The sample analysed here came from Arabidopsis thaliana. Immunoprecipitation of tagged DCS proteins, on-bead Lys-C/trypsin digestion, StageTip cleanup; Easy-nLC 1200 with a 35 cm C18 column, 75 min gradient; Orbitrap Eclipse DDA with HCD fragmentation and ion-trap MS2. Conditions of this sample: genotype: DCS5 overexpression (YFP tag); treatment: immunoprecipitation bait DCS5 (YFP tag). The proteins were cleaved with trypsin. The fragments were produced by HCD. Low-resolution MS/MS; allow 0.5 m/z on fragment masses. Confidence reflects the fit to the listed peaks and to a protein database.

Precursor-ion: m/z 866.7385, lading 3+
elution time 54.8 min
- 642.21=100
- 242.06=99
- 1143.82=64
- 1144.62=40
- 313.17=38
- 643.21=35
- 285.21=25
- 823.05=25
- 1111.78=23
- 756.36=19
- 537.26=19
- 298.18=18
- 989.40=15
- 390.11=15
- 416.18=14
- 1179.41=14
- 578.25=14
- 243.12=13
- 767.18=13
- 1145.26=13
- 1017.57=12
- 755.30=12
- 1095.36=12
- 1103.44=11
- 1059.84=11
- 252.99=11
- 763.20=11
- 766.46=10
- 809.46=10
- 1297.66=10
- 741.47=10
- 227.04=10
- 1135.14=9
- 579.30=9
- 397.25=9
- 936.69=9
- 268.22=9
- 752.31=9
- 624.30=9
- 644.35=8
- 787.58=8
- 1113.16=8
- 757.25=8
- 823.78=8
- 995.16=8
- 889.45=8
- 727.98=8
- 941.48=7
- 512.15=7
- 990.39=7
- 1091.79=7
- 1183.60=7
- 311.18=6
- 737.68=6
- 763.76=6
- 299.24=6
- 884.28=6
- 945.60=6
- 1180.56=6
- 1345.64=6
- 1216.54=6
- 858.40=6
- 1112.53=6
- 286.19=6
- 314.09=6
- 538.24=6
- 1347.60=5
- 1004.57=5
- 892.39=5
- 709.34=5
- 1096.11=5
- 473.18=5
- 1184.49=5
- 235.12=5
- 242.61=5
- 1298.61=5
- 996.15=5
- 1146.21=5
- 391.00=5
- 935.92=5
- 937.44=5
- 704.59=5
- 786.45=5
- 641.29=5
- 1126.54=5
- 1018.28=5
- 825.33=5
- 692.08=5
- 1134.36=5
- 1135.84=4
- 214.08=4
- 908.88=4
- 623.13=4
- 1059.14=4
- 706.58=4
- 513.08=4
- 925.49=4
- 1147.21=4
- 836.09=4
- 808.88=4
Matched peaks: 642.21 is y5, 242.06 is b3, 1143.82 is y20++, 313.17 is b4, 643.21 is y5 iso1, 285.21 is a4, 989.40 is y8, 416.18 is y3, 1179.41 is y21++, 755.30 is y6, 1095.36 is y19++, 1103.44 is y9, 1059.84 is y18++, 252.99 is y2, 624.30 is y5-H2O, 995.16 is y17++, 990.39 is y8 iso1, 945.60 is y16++, 1345.64 is y11, 1216.54 is y10, 892.39 is y7, 709.34 is b8, 235.12 is y2-H2O, 214.08 is a3
Likeliest peptide: AGLAPAEVDEDGKEINPHIPEYM(ox)S - near certain
Mods: oxidation on M23
Elemental formula: C112H172N28O41S
Calculated monoisotopic mass: 2597.1955 Da
Precursor mass error: -0.7 ppm
Intensity explained: 46%
Bond coverage: 15 of 23
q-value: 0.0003
Cleavage: one end was not made by the enzyme
Order not fixed by the main ion series: A1-L3, D9-K13, P20-E21, M23-S24